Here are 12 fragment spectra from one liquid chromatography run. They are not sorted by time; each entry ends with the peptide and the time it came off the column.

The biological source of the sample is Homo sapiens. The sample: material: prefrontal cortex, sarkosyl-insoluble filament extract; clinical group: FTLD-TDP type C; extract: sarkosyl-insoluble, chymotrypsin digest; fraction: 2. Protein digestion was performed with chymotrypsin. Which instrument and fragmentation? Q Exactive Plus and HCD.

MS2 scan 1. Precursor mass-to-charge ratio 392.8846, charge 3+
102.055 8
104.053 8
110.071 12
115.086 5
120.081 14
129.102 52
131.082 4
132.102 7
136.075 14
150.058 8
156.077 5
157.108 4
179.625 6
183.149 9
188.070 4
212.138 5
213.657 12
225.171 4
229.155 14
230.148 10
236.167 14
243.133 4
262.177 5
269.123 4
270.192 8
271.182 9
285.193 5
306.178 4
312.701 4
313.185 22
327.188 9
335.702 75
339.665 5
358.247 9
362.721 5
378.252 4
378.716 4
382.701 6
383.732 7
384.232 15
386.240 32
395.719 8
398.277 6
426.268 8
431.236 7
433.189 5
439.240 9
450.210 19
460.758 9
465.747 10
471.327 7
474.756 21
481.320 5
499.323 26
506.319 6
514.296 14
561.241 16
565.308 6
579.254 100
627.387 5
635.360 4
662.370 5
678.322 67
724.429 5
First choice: TKGVIVERSGM (prob. 0.98)
Fragment assignments: y5 at 579.254, y6 at 678.322, b4 at 386.240, b5 at 499.323, y4 at 450.210, y5-H2O at 561.241, b10(2+) at 514.296, b2 at 230.148, a4 at 358.247, E immonium at 102.055, y1 at 150.058, M immonium at 104.053, a5 at 471.327, int(KGVI) at 398.277, int(KGV) at 285.193, y4-NH3 at 433.189, y6(2+) at 339.665, b2-H2O at 212.138
RT (min): 27.8

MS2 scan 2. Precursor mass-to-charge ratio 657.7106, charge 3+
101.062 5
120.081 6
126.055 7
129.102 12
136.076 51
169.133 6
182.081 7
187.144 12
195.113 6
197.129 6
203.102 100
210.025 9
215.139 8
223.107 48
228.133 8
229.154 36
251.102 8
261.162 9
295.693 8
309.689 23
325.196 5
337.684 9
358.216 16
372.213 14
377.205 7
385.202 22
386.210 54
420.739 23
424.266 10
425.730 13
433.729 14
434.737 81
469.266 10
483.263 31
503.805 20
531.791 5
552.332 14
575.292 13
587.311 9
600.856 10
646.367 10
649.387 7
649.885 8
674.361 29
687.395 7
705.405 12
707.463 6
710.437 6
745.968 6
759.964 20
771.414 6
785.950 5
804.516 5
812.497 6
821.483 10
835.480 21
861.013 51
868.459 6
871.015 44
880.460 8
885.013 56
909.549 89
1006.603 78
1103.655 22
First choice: SYPARVPPPPPIARAVVPS (prob. 0.99)
Fragment assignments: y2 at 203.102, y9 at 909.549, b8(2+) at 434.737, y10 at 1006.603, b17(2+) at 885.013, b7(2+) at 386.210, Y immonium at 136.076, y17(2+) at 861.013, a2 at 223.107, b9(2+) at 483.263, b6 at 674.361, y11 at 1103.655, b16(2+) at 835.480, y10(2+) at 503.805, y11(2+) at 552.332, b8-H2O(2+) at 425.730, b5 at 575.292, a6 at 646.367, y12(2+) at 600.856, int(PARV) at 424.266, b6(2+) at 337.684, b2 at 251.102, y13(2+) isotope at 649.885, y13(2+) at 649.387, b7-H2O(2+) at 377.205, int(PP) at 195.113, y8 at 812.497, b8 at 868.459, int(VP-CO) at 169.133, int(VP) at 197.129, b7 at 771.414, b10(2+) at 531.791, int(PAR) at 325.196, b15(2+) at 785.950
RT (min): 82.5

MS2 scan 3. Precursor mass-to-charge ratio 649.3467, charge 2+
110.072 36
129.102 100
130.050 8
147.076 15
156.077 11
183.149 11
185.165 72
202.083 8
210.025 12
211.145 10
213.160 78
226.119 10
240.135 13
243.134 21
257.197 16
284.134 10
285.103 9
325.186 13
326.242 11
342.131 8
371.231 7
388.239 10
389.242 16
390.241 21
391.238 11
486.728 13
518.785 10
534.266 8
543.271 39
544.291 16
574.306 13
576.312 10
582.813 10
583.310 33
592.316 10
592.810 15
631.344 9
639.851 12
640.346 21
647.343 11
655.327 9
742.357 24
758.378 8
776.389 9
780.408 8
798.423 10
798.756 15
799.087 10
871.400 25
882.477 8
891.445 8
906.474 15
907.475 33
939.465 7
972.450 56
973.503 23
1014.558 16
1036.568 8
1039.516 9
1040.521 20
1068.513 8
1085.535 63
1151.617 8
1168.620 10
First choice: IVLTESGRSAHQ (prob. 0.99)
Fragment assignments: b2 at 213.160, a2 at 185.165, y10 at 1085.535, y9 at 972.450, y10(2+) at 543.271, H immonium at 110.072, y8 at 871.400, y7 at 742.357, precursor-H2O(2+) at 640.346, b10 at 1014.558, y1 at 147.076, y11(2+) at 592.810, y9(2+) at 486.728, b3 at 326.242, y2 at 284.134, b11(2+) at 576.312, y6 at 655.327, y10-NH3 at 1068.513, y10-H2O(2+) at 534.266, y1-NH3 at 130.050, b11 at 1151.617
RT (min): 22.6

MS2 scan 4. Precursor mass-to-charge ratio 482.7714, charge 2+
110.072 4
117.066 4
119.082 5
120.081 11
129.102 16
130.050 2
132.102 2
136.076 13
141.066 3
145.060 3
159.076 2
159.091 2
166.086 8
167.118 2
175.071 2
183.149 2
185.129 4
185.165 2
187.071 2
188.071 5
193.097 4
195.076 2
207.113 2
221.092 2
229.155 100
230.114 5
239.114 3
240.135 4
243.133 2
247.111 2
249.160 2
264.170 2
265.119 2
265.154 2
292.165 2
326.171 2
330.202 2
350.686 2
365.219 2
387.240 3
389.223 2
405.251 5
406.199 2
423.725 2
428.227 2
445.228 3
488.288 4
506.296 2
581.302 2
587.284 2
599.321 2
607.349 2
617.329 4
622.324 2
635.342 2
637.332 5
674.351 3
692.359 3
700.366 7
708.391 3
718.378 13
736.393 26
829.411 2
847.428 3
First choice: KYIETTPL (prob. 0.98)
Fragment assignments: y2 at 229.155, b6 at 736.393, Y immonium at 136.076, b6-H2O at 718.378, b3 at 405.251, b5-H2O at 617.329, a6 at 708.391, b3-H2O at 387.240, int(IETT) at 445.228, b5 at 635.342, y3 at 330.202, a5 at 607.349, y1 at 132.102, a2 at 264.170, int(YIE) at 406.199, b2 at 292.165, int(IE) at 243.133
RT (min): 50.7

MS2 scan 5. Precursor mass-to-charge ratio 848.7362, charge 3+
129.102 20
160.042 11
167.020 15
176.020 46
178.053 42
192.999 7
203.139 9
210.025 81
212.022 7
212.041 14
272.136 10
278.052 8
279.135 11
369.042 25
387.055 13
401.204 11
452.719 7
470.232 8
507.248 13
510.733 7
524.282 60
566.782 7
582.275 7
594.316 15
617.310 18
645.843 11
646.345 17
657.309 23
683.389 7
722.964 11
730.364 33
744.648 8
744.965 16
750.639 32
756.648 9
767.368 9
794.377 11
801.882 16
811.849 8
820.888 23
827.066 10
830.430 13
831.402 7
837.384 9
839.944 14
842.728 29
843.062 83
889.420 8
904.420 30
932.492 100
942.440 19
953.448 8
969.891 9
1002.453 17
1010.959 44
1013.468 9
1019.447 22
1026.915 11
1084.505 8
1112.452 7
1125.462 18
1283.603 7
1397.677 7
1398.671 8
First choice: RSQPFNPDAAQANKN[Deamidated]HQDVRSY (prob. 0.98)
Fragment assignments: precursor-NH3(3+) at 843.062, y4 at 524.282, b18(2+) at 1010.959, b6 at 730.364, y7 at 904.420, precursor-H2O(3+) at 842.728, b15(2+) at 820.888, y8 at 1019.447, b8 at 942.440, b18-NH3(2+) at 1002.453, y14(2+) at 801.882, b9(2+) at 507.248, y6 at 767.368, b9 at 1013.468, b16(2+) at 889.420, b10 at 1084.505, b13 isotope at 1398.671, b17(2+) at 953.448, y7(2+) at 452.719, b12 at 1283.603, b13 at 1397.677
RT (min): 33.0

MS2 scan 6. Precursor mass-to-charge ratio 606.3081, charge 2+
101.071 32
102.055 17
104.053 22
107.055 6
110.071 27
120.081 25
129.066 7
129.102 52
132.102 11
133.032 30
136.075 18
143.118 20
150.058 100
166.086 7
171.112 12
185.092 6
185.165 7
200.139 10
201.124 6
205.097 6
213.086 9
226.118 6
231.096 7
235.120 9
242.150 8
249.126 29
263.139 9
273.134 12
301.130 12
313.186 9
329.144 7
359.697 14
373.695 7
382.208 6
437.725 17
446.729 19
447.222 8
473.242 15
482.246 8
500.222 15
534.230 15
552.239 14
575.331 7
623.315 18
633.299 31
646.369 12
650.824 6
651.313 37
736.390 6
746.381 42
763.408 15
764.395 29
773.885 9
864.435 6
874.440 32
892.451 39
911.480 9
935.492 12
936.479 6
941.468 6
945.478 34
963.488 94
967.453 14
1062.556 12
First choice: ETSPHVIQAVM (prob. 0.99)
Fragment assignments: y1 at 150.058, b9 at 963.488, b7-H2O at 746.381, b8 at 892.451, b6 at 651.313, b9-H2O at 945.478, Q immonium at 101.071, b8-H2O at 874.440, b6-H2O at 633.299, y2 at 249.126, b7 at 764.395, H immonium at 110.071, M immonium at 104.053, int(AV-CO) at 143.118, b8(2+) at 446.729, a6 at 623.315, b8-H2O(2+) at 437.725, a1 at 102.055, b5-H2O at 534.230, b9-H2O(2+) at 473.242, b5 at 552.239, b10 at 1062.556, int(AV) at 171.112, int(PHVIQA) at 646.369, a9 at 935.492, int(PH) at 235.120, b2-H2O at 213.086, int(IQA) at 313.186, int(IQ) at 242.150, b9(2+) at 482.246, int(PHVIQ) at 575.331, b2 at 231.096, b7-H2O(2+) at 373.695, int(SP) at 185.092
RT (min): 64.1

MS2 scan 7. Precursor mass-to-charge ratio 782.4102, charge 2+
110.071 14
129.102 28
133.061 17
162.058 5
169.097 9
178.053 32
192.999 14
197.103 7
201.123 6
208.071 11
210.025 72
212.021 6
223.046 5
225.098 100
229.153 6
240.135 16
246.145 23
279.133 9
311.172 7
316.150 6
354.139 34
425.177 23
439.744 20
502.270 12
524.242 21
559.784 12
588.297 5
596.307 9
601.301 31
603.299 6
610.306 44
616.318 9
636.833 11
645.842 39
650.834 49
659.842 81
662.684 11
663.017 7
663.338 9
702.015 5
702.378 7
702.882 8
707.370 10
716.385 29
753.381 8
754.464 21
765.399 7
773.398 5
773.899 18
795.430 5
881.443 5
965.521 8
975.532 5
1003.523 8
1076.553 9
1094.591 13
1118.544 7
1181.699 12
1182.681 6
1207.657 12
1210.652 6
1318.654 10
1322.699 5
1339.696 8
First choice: SHEAVKTHIDTVIN (prob. 0.99)
Fragment assignments: b2 at 225.098, b12(2+) at 659.842, b12-H2O(2+) at 650.834, b11(2+) at 610.306, b3 at 354.139, b11-H2O(2+) at 601.301, b13(2+) at 716.385, y2 at 246.145, b4 at 425.177, b5 at 524.242, precursor-NH3(2+) at 773.899, y1 at 133.061, H immonium at 110.071, b9(2+) at 502.270, b10(2+) at 559.784, b13-H2O(2+) at 707.370, b12 at 1318.654, b9 at 1003.523, b7 at 753.381, b10 at 1118.544, a2 at 197.103, int(TV) at 201.123, int(DTV) at 316.150, precursor-H2O(2+) at 773.398, y12-NH3 at 1322.699, a9 at 975.532
RT (min): 34.4

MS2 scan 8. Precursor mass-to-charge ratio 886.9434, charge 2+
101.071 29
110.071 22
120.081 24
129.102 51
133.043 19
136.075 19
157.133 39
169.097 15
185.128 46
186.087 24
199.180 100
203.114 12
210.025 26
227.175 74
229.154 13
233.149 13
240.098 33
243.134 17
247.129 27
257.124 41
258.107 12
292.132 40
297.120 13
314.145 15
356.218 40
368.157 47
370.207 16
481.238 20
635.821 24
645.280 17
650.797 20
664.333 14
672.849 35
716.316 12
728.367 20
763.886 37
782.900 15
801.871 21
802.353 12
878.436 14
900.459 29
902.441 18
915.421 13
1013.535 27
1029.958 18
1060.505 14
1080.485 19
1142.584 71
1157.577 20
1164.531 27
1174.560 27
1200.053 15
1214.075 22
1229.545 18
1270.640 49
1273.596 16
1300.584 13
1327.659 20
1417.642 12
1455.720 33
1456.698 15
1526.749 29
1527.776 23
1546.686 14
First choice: LIEMEQRLEQGQAID (prob. 0.99)
Fragment assignments: a2 at 199.180, b2 at 227.175, b9 at 1142.584, b10 at 1270.640, int(GQA) at 257.124, b3 at 356.218, b13(2+) at 763.886, b12 at 1455.720, b7 at 900.459, Q immonium at 101.071, b13 at 1526.749, b8 at 1013.535, y2 at 247.129, b10(2+) at 635.821, b11 at 1327.659, b12(2+) at 728.367, y10 at 1157.577, int(GQAI) at 370.207, int(QGQ) at 314.145, y13 at 1546.686, b11(2+) at 664.333, precursor-NH3(2+) at 878.436
RT (min): 74.9

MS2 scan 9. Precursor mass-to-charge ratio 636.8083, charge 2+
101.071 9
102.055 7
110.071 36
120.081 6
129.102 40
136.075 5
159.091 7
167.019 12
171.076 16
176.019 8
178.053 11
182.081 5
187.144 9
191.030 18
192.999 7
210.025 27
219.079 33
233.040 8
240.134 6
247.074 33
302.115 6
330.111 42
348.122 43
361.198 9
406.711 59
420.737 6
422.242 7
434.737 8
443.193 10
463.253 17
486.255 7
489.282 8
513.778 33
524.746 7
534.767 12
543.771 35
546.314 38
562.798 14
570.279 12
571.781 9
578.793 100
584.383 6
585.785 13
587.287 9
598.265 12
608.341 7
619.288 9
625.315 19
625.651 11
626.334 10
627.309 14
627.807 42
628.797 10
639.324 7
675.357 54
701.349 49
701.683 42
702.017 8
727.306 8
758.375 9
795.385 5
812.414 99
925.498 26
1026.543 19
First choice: DMTIHEGKRW (prob. 0.99)
Fragment assignments: y6 at 812.414, y6(2+) at 406.711, y5 at 675.357, b3 at 348.122, b3-H2O at 330.111, precursor-H2O(2+) at 627.807, y4 at 546.314, H immonium at 110.071, b2 at 247.074, y8(2+) at 513.778, a2 at 219.079, y7 at 925.498, y8 at 1026.543, y7(2+) at 463.253, b5 at 598.265, b9(2+) at 534.767, b4-H2O at 443.193, y2 at 361.198, b6 at 727.306, E immonium at 102.055, W immonium at 159.091, y6-NH3 at 795.385
RT (min): 33.4

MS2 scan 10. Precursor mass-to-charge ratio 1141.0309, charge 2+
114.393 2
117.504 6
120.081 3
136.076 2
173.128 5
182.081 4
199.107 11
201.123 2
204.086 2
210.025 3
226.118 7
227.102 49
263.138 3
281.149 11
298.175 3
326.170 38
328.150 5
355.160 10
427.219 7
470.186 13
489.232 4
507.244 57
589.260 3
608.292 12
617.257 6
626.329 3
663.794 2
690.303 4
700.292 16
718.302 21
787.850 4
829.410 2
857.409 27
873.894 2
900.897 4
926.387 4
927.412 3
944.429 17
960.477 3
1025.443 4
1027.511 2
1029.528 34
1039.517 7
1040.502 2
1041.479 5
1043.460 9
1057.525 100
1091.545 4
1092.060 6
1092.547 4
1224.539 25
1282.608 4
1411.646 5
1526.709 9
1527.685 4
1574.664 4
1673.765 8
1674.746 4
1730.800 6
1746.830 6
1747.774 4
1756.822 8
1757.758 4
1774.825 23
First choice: SLPSSRNDSIPQEDFTPEVY (prob. 0.99)
Fragment assignments: b10 at 1057.525, y4 at 507.244, int(PE) at 227.102, int(PEV) at 326.170, a10 at 1029.528, b8 at 857.409, y10 at 1224.539, b16 at 1774.825, int(PQEDFT) at 718.302, int(PQED) at 470.186, y5 at 608.292, y2 at 281.149, int(TP) at 199.107, int(PQE) at 355.160, b14 at 1526.709, b15 at 1673.765, b16-H2O at 1756.822, b10-H2O at 1039.517, int(PQ) at 226.118, int(TPEV) at 427.219, int(PQEDF) at 617.257, a16 at 1746.830, int(TPE) at 328.150, a2 at 173.128, y1 at 182.081, y4-H2O at 489.232, F immonium at 120.081, b9-NH3 at 927.412, y2-H2O at 263.138, b3 at 298.175, Y immonium at 136.076, b2 at 201.123, b10-NH3 at 1040.502, a8 at 829.410
RT (min): 86.9

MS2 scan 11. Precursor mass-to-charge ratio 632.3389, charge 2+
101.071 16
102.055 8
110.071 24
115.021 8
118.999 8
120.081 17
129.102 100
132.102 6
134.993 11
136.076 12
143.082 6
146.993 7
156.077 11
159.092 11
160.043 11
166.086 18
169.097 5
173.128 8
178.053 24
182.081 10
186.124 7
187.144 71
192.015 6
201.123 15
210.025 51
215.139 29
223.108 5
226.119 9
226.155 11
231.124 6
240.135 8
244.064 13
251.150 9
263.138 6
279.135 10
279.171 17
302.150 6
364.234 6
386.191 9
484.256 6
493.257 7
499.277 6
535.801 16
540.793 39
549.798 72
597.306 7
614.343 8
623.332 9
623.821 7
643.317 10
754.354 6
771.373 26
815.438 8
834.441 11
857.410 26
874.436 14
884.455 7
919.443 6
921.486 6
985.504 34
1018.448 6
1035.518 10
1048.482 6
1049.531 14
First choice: TLQDRNEKLF (prob. 0.99)
Fragment assignments: b9(2+) at 549.798, a2 at 187.144, b9-H2O(2+) at 540.793, b8 at 985.504, b2 at 215.139, b7 at 857.410, y1 at 166.086, F immonium at 120.081, y2 at 279.171, Q immonium at 101.071, y8 at 1049.531, precursor-H2O(2+) at 623.332, E immonium at 102.055, precursor-NH3(2+) at 623.821, b8(2+) at 493.257, y7 at 921.486, b8-H2O(2+) at 484.256
RT (min): 46.8

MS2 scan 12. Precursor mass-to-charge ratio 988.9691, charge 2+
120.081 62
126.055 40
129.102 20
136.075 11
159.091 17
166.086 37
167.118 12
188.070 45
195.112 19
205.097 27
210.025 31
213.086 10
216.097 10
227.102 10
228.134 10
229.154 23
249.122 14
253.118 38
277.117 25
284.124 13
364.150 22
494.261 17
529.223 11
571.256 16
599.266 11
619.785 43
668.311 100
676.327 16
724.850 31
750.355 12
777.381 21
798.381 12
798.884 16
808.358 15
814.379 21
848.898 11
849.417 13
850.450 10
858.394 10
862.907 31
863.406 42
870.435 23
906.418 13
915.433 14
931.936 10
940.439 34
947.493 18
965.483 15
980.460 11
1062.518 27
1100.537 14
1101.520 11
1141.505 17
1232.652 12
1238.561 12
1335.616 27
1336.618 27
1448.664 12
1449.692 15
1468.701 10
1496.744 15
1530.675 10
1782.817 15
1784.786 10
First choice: PPPAEREAVDTGDIFESF (prob. 0.99)
Fragment assignments: b13(2+) at 668.311, F immonium at 120.081, b16(2+) isotope at 863.406, y2 at 253.118, y1 at 166.086, y17(2+) at 940.439, b14(2+) at 724.850, b16(2+) at 862.907, b10 at 1062.518, b13 at 1335.616, b13 isotope at 1336.618, int(FE) at 277.117, y3-H2O at 364.150, b7 at 777.381, b2 at 195.112, b9 at 947.493, b15(2+) isotope at 798.884, y16 at 1782.817, int(FE-CO) at 249.122, b17(2+) at 906.418, a2 at 167.118, b15(2+) at 798.381, y4 at 529.223, precursor-NH3(2+) at 980.460
RT (min): 95.3